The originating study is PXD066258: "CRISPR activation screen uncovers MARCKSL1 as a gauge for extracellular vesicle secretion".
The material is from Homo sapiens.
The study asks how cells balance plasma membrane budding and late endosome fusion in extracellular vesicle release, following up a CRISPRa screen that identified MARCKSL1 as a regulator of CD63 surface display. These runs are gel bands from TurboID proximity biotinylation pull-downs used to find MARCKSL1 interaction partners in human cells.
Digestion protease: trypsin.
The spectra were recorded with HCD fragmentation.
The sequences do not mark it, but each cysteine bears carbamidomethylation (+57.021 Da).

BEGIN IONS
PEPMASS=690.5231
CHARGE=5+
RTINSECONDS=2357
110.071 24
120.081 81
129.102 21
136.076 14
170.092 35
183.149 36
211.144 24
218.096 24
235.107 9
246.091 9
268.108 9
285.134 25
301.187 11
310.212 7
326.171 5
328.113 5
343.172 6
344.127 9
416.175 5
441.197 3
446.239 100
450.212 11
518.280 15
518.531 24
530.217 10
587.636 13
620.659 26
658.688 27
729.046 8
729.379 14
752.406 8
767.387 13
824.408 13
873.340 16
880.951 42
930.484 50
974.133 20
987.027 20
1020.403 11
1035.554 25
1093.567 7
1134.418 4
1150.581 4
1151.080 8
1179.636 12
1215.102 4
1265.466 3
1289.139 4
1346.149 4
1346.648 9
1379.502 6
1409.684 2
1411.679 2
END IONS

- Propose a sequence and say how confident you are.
  NMFHPMDFEDDPLVLNEIREDLRVECSK 99%

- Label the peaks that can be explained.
  446.239  y7++
767.387  y12++
824.408  y13++
880.951  y14++
587.636  y14+++
930.484  y15++
620.659  y15+++
987.027  y16++
1035.554  y17++
729.046  y18+++
1150.581  y19++
1215.102  y20++
1346.149  y22++
1411.679  y23++
246.091  b2
530.217  b4
873.340  b7
1020.403  b8
1379.502  b11
129.102  y1-H2O
218.096  a2
183.149  int(PL-CO)
211.144  int(PL)
285.134  int(FH)
310.212  int(PLV)
326.171  int(DPL)
328.113  int(DDP)
344.127  int(PMD)
416.175  int(MFH)
441.197  int(DDPL)
110.071  immonium H
120.081  immonium F
729.379  y18+++ isotope
1151.080  y19++ isotope
1346.648  y22++ isotope

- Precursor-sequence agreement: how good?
  -3.1 ppm, based on a calculated m/z of 690.5252.

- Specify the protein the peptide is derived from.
  17S U2 SnRNP complex component HTATSF1 (HTATSF1, O43719), residues 270 to 297.

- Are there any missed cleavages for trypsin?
  2, after R19 and R23.